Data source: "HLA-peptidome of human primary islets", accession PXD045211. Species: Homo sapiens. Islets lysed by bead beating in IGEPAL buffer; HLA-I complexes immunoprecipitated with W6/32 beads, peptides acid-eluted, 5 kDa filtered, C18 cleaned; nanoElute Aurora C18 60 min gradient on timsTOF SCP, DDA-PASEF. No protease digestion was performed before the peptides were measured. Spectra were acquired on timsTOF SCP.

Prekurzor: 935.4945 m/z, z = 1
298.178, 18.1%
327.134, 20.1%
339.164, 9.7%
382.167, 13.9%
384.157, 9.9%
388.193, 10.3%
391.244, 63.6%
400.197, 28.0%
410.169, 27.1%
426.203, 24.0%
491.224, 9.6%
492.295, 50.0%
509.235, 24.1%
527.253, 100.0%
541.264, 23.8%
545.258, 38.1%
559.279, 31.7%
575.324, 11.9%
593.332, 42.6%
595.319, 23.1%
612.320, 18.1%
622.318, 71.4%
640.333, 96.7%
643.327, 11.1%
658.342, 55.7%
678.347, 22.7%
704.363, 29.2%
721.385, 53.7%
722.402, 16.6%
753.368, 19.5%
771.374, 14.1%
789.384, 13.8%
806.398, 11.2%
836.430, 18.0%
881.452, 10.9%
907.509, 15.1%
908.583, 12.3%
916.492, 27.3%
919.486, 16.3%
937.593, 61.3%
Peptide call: VDQTTLMK - secure
Calculated monoisotopic mass: 934.4794 Da | Matched intensity: 52% | Bond coverage: 7 of 7 | Species: Homo sapiens | Stretches of unproven order: none
Assigned peaks:
391.244	y3
426.203	b4-18
492.295	y4
527.253	b5-18
545.258	b5
575.324	y5-18
593.332	y5
640.333	b6-18
658.342	b6
704.363	y6-17
721.385	y6
771.374	b7-18
789.384	b7
836.430	y7